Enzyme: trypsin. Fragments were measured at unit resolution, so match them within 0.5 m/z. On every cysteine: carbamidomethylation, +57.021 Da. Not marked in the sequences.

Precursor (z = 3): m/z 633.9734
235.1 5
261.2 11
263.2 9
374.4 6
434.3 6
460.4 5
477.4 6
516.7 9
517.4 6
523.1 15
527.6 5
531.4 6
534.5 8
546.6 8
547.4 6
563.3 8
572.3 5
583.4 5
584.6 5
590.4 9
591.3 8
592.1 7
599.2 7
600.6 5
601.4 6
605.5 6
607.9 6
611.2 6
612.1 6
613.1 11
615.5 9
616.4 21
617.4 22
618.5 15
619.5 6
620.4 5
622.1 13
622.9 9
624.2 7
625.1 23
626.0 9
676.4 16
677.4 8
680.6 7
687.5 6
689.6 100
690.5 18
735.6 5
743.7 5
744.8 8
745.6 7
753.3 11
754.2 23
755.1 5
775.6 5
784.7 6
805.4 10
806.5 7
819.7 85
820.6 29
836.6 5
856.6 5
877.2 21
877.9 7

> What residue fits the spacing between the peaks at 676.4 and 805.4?
Spacing 129.0 -> glutamate (E), residue mass 129.0.

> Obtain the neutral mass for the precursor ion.
That works out to 1898.898 Da: (m/z − 1.00728) × 3.

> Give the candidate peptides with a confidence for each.
FDMEPIKSFEELTGEK, 99%

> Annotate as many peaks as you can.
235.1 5 a2+
261.2 11 ?
263.2 9 b2+
374.4 6 ?
434.3 6 y4+
460.4 5 ?
477.4 6 ?
516.7 9 ?
517.4 6 ?
523.1 15 b4+
527.6 5 ?
531.4 6 ?
534.5 8 ?
546.6 8 ?
547.4 6 ?
563.3 8 ?
572.3 5 ?
583.4 5 ?
584.6 5 ?
590.4 9 ?
591.3 8 ?
592.1 7 ?
599.2 7 ?
600.6 5 ?
601.4 6 ?
605.5 6 ?
607.9 6 ?
611.2 6 ?
612.1 6 ?
613.1 11 b10++
615.5 9 ?
616.4 21 ?
617.4 22 ?
618.5 15 ?
619.5 6 ?
620.4 5 ?
622.1 13 ?
622.9 9 ?
624.2 7 ?
625.1 23 ?
626.0 9 ?
676.4 16 y6+
677.4 8 ?
680.6 7 ?
687.5 6 ?
689.6 100 y12++
690.5 18 ?
735.6 5 ?
743.7 5 ?
744.8 8 ?
745.6 7 ?
753.3 11 ?
754.2 23 y13++
755.1 5 ?
775.6 5 ?
784.7 6 ?
805.4 10 y7+
806.5 7 ?
819.7 85 y14++
820.6 29 ?
836.6 5 ?
856.6 5 ?
877.2 21 y15++
877.9 7 ?

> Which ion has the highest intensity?
mz=689.6; ion=y12++; description=the last 12 residues (PIKSFEELTGEK), charge 2+

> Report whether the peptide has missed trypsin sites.
Missed sites: 1, after K7.

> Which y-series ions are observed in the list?
y4, y6, y7, y12, y13, y14 and y15.